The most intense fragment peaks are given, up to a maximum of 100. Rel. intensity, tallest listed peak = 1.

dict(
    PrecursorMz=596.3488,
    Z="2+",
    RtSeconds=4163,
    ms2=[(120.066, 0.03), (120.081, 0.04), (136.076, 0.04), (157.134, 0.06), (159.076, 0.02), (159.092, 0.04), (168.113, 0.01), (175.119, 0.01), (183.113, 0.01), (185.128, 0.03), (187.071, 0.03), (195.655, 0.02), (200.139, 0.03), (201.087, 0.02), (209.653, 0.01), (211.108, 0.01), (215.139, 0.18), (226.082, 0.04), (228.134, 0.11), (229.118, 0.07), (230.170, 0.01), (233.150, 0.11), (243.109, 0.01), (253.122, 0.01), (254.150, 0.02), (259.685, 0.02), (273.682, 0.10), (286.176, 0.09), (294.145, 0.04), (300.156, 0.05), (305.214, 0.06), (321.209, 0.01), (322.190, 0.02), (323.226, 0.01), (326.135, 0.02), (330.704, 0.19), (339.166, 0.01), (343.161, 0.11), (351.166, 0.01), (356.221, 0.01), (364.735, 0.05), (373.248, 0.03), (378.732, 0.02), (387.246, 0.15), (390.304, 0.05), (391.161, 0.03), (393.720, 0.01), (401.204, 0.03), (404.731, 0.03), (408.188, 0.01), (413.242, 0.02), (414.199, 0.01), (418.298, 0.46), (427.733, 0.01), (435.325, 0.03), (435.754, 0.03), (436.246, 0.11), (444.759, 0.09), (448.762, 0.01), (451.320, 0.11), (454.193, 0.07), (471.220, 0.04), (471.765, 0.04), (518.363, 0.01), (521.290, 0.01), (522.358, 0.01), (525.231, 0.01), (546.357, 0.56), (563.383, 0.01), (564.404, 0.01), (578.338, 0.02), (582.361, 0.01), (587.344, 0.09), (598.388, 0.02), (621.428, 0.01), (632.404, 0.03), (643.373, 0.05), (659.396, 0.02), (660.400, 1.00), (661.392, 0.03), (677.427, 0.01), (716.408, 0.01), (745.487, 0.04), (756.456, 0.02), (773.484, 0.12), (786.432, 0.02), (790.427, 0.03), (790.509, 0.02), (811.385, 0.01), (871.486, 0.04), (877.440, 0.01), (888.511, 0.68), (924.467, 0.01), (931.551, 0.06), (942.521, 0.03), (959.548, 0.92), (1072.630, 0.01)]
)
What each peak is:
- y1 +T, 120.066
- y2 +L, 233.150
- b1 +[TMTpro]-L, 418.298
- b2 +Q, 546.357
- b3 +N, 660.400
- b4 +L, 773.484
- b5 +D, 888.511
- b6 +A, 959.548
- b7 +L, 1072.630
- y2-H2O, 215.139
- y3-H2O, 286.176
- y4-H2O, 401.204
- b3-NH3, 643.373
- b4-NH3, 756.456
- b5-NH3, 871.486
- b6-NH3, 942.521
- a1, 390.304
- a2, 518.363
- a3, 632.404
- a4, 745.487
- a6, 931.551
- precursor-H2O++, 587.344
- internal-AL-CO, 157.134
- internal-DA-CO, 159.076
- internal-AL, 185.128
- internal-DA, 187.071
- internal-NL-CO, 200.139
- internal-NL, 228.134
- internal-LD, 229.118
- internal-QN, 243.109
- internal-LDA, 300.156
- internal-NLD, 343.161
- internal-LDAL, 413.242
- internal-NLDA, 414.199
- internal-QNLD, 471.220
- intact tag, 305.214
Candidate: [TMTpro]-LQNLDALT, probability 99%
Modifications: a TMTpro tag on the N-terminus; Molecular formula: C46[13C]7H91N11[15N]2O17; Monoisotopic mass: 1190.6831 Da; Precursor error: -0.1 ppm; Cleavages seen: 7 of 7; Protein match: Protein phosphatase 1 regulatory subunit 7 (Ppp1r7, Q3UM45); Protein's organism: Mus musculus; Precursor neutral mass: 1190.683 Da; Termini: one end was not made by the enzyme

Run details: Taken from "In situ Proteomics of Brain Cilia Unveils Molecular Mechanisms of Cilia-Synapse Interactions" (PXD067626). Species sampled: Mus musculus. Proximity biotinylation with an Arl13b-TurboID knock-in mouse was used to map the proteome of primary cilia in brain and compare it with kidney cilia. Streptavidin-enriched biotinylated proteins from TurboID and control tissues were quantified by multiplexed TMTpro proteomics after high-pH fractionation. The sample: extract: streptavidin-enriched biotinylated proteins; fraction: fraction 4. Proteins were digested with trypsin. The fragments were produced by HCD.